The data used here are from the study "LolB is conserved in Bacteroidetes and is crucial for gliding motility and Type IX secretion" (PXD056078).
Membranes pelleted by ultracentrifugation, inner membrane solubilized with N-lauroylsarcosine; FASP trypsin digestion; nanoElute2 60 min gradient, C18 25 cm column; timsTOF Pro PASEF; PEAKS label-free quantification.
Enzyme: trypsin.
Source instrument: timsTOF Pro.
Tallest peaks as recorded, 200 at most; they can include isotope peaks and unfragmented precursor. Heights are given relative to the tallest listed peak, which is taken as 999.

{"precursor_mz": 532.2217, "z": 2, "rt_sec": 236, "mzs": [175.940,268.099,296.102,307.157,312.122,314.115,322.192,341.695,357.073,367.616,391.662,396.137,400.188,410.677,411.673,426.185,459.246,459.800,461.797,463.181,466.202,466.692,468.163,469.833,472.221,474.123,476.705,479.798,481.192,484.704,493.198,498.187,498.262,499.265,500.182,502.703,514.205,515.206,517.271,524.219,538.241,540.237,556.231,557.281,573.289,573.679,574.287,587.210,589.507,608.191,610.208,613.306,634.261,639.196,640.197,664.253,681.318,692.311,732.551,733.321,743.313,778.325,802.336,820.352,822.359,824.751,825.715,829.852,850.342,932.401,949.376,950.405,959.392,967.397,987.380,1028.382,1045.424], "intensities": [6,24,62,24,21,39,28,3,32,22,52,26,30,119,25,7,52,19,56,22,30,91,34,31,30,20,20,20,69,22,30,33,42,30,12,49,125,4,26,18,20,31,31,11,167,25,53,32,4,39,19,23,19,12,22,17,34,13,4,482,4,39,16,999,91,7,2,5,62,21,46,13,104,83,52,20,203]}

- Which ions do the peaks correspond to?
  {"322.192": "y2 +FR", "459.246": "y3 +H", "573.289": "y5 +GG", "733.321": "y6 +C(cam)", "820.352": "y7 +S", "410.677": "y7 2+", "802.336": "y7-H2O", "466.202": "y8-H2O 2+", "466.692": "y8-NH3 2+", "474.123": "b4-NH3", "574.287": "y5 M+1"}

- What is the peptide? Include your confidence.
    NESC(cam)GGHFR	confident, 99%